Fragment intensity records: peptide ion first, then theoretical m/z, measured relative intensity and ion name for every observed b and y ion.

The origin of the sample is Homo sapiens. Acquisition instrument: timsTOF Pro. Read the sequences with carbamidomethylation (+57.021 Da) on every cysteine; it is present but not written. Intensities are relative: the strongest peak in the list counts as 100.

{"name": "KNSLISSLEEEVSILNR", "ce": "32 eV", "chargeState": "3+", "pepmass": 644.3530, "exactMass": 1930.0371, "peaks": [[243.145, 57, "b2"], [289.162, 33, "y2"], [402.246, 100, "y3"], [515.330, 33, "y4"], [556.345, 36, "b5"], [602.362, 96, "y5"], [643.377, 51, "b6"], [644.841, 53, "y11^2+"], [701.430, 63, "y6"], [708.864, 50, "b13^2+"], [730.409, 67, "b7"], [830.473, 42, "y7"], [843.493, 40, "b8"], [959.516, 33, "y8"], [972.536, 21, "b9"], [1088.558, 38, "y9"], [1101.579, 29, "b10"], [1230.621, 9, "b11"]]}

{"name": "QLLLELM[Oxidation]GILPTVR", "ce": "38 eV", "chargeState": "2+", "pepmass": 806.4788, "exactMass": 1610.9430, "peaks": [[242.150, 26, "b2"], [274.187, 14, "y2"], [355.234, 64, "b3"], [375.235, 6, "y3"], [468.318, 30, "b4"], [472.288, 100, "y4"], [585.372, 50, "y5"], [597.361, 26, "b5"], [698.456, 14, "y6"], [710.445, 17, "b6"], [755.477, 33, "y7"], [857.480, 3, "b7"], [902.513, 18, "y8"], [914.502, 23, "b8"], [1015.597, 23, "y9"], [1027.586, 7, "b9"], [1144.639, 17, "y10"], [1257.724, 12, "y11"], [1370.808, 9, "y12"]]}

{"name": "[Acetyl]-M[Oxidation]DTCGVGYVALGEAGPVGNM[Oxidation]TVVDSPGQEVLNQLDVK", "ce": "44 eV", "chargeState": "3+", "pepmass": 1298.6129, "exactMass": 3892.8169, "peaks": [[305.080, 27, "b2"], [361.208, 37, "y3"], [406.128, 6, "b3"], [415.243, 13, "y7^2+"], [474.292, 24, "y4"], [566.159, 48, "b4"], [602.351, 27, "y5"], [623.180, 47, "b5"], [670.364, 26, "y12^2+"], [713.880, 38, "y13^2+"], [716.394, 12, "y6"], [722.248, 100, "b6"], [771.394, 21, "y14^2+"], [779.270, 40, "b7"], [820.928, 31, "y15^2+"], [829.478, 23, "y7"], [928.546, 37, "y8"], [942.333, 35, "b8"], [1041.402, 28, "b9"], [1051.525, 27, "y19^2+"], [1057.589, 15, "y9"], [1080.036, 30, "y20^2+"], [1112.439, 24, "b10"], [1178.097, 13, "y22^2+"], [1206.607, 40, "y23^2+"], [1225.523, 14, "b11"], [1242.126, 12, "y24^2+"], [1242.669, 28, "y11"], [1282.544, 6, "b12"], [1306.647, 38, "y25^2+"], [1335.158, 27, "y26^2+"], [1339.722, 13, "y12"], [1391.700, 40, "y27^2+"], [1426.754, 20, "y13"], [1482.624, 30, "b14"], [1539.645, 5, "b15"], [1586.795, 24, "y31^2+"], [1640.849, 12, "y15"]]}